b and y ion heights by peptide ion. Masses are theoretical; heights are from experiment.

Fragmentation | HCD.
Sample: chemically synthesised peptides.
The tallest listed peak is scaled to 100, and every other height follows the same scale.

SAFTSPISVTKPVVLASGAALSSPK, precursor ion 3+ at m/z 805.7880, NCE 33
147.1128	21 y1
159.0764	40 b2
244.1656	58 y2
306.1448	51 b3
331.1976	32 y3
407.1925	24 b4
418.2296	25 y4
494.2245	16 b5
501.2849	6 y11++
531.3137	16 y5
602.3508	21 y6
608.8323	6 b12++
648.8797	9 y14++
673.3879	14 y7
712.9272	18 y15++
730.4094	50 y8
763.4510	10 y16++
817.4414	85 y9
856.5013	24 y18++
888.4785	80 y10
961.5697	89 y20++
1001.5626	45 y11
1005.0857	43 y21++
1055.6095	33 y22++
1100.6310	31 y12
1129.1438	14 y23++
1199.6995	9 y13
1296.7522	100 y14
1424.8472	8 y15
1525.8948	11 y16

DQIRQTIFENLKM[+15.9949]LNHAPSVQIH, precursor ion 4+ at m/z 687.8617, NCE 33
156.0768	100 y1
244.0928	14 b2
269.1608	22 y2
292.1635	1 y5++
321.1719	2 b5++
340.6899	30 y6++
357.1768	2 b3
371.6957	13 b6++
376.2085	3 y7++
397.2194	8 y3
428.2378	5 b7++
444.7379	3 y8++
464.2469	1 y12+++
496.2878	6 y4
501.7720	3 b8++
513.2780	4 b4
539.9559	1 y14+++
558.3015	3 y10++
566.2933	4 b9++
583.3198	9 y5
623.3148	6 b10++
631.8192	3 y11++
631.9929	2 y16+++
641.3365	5 b5
666.6790	18 b16+++
669.6876	3 y17+++
679.8568	5 b11++
680.3726	76 y6
690.3581	9 b17+++
695.8666	4 y12++
742.3842	19 b6
743.9042	1 b12++
746.0563	2 y19+++
751.4097	8 y7
751.7197	2 b19+++
752.4086	5 y13++
809.4301	2 y14++
817.4219	3 b13++
855.4683	19 b7
873.9514	4 y15++
873.9640	4 b14++
888.4686	2 y8
930.9855	13 b15++
947.4857	3 y16++
999.5149	3 b16++
1002.5367	6 b8
1004.0276	2 y17++
1035.0334	4 b17++
1115.5956	1 y10
1131.5793	4 b9
1176.6101	1 b20++
1240.6394	1 b21++
1245.6222	1 b10

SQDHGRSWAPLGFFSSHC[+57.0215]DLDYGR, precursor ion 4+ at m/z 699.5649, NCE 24
216.0979	26 b2
331.1248	11 b3
384.6728	4 b7++
395.2037	55 y3
468.1837	6 b4
477.7125	24 b8++
510.2307	10 y4
513.2310	100 b9++
518.2192	16 y8++
561.7574	13 b10++
590.9350	82 y15+++
605.2513	10 y10++
614.6140	5 y16+++
618.2994	29 b11++
623.3148	11 y5
633.2958	15 b17+++
646.8102	15 b12++
678.7855	9 y11++
720.3444	7 b13++
724.9817	10 b19+++
738.3417	17 y6
752.3197	11 y12++
776.6920	10 y20+++
780.8304	42 y13++
793.8786	5 b14++
801.0187	32 b21+++
822.3783	17 y21+++
860.7206	37 y22+++
880.9106	5 b16++
885.8989	71 y15++
954.4177	8 b8
1025.4547	33 b9

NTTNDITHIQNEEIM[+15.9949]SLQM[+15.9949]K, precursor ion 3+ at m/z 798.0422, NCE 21
147.1128	3 y1
216.0979	40 b2
294.1482	8 y2
385.1828	3 y6++
422.2068	6 y3
441.7248	6 y7++
506.2461	3 y8++
546.2155	3 b5
569.7780	7 b10++
622.3229	15 y5
626.7994	7 b11++
627.7889	4 y10++
691.3207	3 b12++
691.8182	8 y11++
748.3602	7 y12++
755.8420	17 b13++
760.3472	12 b7
769.3583	22 y6
812.3841	7 b14++
816.8896	8 y13++
867.4135	15 y14++
882.4423	12 y7
885.9018	8 b15++
923.9555	13 y15++
929.4178	3 b16++
981.4690	15 y16++
1010.4902	3 b9
1011.4849	13 y8
1038.4905	45 y17++
1089.0143	100 y18++
1138.5487	4 b10
1139.5381	5 y19++
1140.5275	4 y9
1254.5704	9 y10
1495.7131	3 y12

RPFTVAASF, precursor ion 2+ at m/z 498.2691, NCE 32
166.0863	97 y1
253.1183	73 y2
254.1611	2 b2
301.1765	3 b5++
324.1554	2 y3
336.6950	11 b6++
372.2136	7 b7++
401.2296	1 b3
415.7296	3 b8++
502.2773	9 b4
601.3456	38 b5
672.3828	76 b6
743.4199	100 b7
830.4519	50 b8

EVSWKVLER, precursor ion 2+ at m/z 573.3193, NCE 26
175.1190	15 y1
229.1183	16 b2
304.1616	6 y2
316.1503	11 b3
322.7081	3 y5++
415.7478	9 y6++
417.2456	21 y3
459.2638	100 y7++
502.2296	2 b4
508.7980	29 y8++
516.3140	40 y4
630.3246	3 b5
644.4090	45 y5
729.3930	8 b6
830.4883	22 y6
842.4771	3 b7
917.5203	62 y7
971.5197	6 b8

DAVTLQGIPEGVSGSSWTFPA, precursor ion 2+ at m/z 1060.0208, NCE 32
187.0713	4 b2
187.1077	100 y2
286.1397	7 b3
334.1761	12 y3
387.1874	10 b4
500.2715	6 b5
628.3301	4 b6
685.3515	21 b7
798.4356	9 b8
1321.6060	12 y13

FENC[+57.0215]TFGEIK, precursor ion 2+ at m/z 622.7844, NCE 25
147.1128	19 y1
260.1969	25 y2
277.1183	66 b2
389.2395	4 y3
391.1612	12 b3
427.7075	2 y7++
446.2609	22 y4
484.7289	18 y8++
549.2502	6 y9++
551.1918	5 b4
593.3293	18 y5
652.2396	3 b5
694.3770	30 y6
799.3079	2 b6
854.4077	24 y7
856.3294	1 b7
968.4506	100 y8
985.3720	5 b8
1097.4932	14 y9

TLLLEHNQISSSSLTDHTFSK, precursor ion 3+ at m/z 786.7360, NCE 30
147.1128	25 y1
215.1390	100 b2
328.2231	20 b3
475.2587	61 b8++
482.2609	19 y4
619.3198	25 y5
707.4086	75 b6
734.3468	16 y6
769.3783	16 y14++
835.3945	84 y7
894.9292	51 y16++
949.5101	82 b8
959.4505	18 y17++
1035.5105	50 y9
1062.5942	25 b9
1072.5345	61 y19++
1209.5746	20 y11
1296.6067	51 y12

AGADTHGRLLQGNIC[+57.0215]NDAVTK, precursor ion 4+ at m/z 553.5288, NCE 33
129.0659	7 b2
147.1128	10 y1
200.1030	2 b3
248.1605	27 y2
315.1299	3 b4
347.2289	10 y3
374.2001	1 b11+++
383.6832	5 b8++
393.2073	1 b12+++
404.1869	3 y7++
416.1776	1 b5
418.2660	14 y4
431.2216	4 b13+++
440.2252	7 b9++
460.7289	1 y8++
468.9163	1 b14+++
496.7672	7 b10++
533.2930	14 y5
553.6263	4 y15+++
560.7965	20 b11++
589.3073	26 b12++
598.6165	1 b17+++
646.3287	100 b13++
647.3359	57 y6
671.3375	1 y18+++
702.8707	18 b14++
714.0236	1 y20+++
766.3591	2 b8
782.8861	1 b15++
807.3665	26 y7
829.9358	1 y15++
839.9075	1 b16++
879.4431	3 b9
897.4210	3 b17++
920.4506	2 y8
992.5272	7 b10
1120.5858	1 b11
1177.6073	2 b12
1291.6501	3 b13

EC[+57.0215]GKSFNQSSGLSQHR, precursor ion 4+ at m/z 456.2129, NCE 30
175.1190	22 y1
264.1379	21 y4++
290.0805	3 b2
312.1779	30 y2
320.6799	13 y5++
349.1906	31 y6++
392.7067	45 y7++
436.2227	42 y8++
440.2365	27 y3
500.2520	15 y9++
511.5903	9 y14+++
527.2685	100 y4
557.2734	1 y10++
640.3525	17 y5
648.2879	2 b12++
674.3237	6 y12++
697.3740	32 y6
709.2974	2 b6
784.4060	20 y7
871.4380	11 y8

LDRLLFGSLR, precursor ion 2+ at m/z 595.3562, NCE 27
175.1190	16 y1
229.1183	1 b2
288.2030	2 y2
385.2194	10 b3
432.2565	7 y4
481.3007	100 y8++
538.8142	2 y9++
579.3250	12 y5
611.3875	4 b5
692.4090	9 y6
758.4559	3 b6
805.4930	11 y7
815.4774	2 b7
902.5094	7 b8
1015.5935	12 b9